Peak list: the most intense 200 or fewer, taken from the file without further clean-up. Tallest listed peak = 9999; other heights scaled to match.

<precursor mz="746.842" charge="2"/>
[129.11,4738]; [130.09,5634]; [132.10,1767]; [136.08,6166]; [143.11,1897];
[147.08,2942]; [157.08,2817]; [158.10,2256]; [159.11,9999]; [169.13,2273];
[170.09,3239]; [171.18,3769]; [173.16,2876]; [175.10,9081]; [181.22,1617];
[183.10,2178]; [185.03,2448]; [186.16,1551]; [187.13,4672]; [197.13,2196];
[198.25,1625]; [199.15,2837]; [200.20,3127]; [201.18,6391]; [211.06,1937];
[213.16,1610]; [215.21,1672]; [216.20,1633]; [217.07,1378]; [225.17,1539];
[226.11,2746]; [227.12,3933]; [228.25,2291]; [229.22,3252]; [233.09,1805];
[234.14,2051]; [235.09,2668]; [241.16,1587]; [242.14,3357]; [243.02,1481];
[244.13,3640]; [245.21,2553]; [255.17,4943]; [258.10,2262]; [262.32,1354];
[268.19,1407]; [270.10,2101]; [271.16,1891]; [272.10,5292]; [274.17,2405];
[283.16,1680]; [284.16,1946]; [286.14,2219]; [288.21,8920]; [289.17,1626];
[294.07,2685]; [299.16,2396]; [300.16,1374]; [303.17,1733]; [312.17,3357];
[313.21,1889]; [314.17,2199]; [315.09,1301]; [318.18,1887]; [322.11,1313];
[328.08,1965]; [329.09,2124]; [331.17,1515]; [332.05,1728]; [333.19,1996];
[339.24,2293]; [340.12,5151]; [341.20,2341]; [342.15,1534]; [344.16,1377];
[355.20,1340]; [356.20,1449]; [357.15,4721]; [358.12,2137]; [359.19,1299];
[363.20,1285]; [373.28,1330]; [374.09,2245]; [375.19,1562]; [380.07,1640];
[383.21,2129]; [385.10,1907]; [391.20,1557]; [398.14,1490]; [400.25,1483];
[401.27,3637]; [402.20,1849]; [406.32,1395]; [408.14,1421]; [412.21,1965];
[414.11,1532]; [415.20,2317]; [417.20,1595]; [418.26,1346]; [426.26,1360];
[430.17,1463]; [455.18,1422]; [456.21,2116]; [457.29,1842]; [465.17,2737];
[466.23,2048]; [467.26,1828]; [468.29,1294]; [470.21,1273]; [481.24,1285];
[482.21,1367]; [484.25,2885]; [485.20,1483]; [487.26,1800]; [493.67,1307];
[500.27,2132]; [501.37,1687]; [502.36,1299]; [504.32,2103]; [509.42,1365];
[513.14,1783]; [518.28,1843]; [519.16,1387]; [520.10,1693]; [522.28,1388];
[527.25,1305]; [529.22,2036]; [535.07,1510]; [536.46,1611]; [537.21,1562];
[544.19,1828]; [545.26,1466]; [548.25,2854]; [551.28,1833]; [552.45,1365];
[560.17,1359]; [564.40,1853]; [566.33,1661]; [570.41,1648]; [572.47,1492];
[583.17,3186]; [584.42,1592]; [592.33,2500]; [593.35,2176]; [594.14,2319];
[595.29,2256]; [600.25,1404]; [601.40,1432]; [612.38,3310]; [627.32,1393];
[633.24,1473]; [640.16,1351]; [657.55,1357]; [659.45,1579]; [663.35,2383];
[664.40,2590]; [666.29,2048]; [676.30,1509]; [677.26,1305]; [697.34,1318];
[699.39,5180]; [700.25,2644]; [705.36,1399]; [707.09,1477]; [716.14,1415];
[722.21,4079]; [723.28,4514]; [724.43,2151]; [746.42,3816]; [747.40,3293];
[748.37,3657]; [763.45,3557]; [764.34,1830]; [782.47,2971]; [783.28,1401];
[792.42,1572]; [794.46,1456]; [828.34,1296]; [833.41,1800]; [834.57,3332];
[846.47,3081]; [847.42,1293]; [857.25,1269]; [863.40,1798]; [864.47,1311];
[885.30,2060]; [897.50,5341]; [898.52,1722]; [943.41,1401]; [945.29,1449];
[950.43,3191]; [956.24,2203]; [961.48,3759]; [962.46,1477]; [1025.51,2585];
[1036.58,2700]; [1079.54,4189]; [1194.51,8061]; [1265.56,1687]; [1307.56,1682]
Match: not identified
Precursor neutral mass: 1491.669 Da

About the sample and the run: Species: Mus musculus. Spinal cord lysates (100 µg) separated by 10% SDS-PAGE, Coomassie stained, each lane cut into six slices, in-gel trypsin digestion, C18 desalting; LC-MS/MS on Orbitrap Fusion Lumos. Sample details: material: spinal cord lysate; extract: SDS-PAGE gel slice, in-gel trypsin digest. Recorded on Orbitrap Fusion Lumos. Fragment tolerance: 0.5 m/z.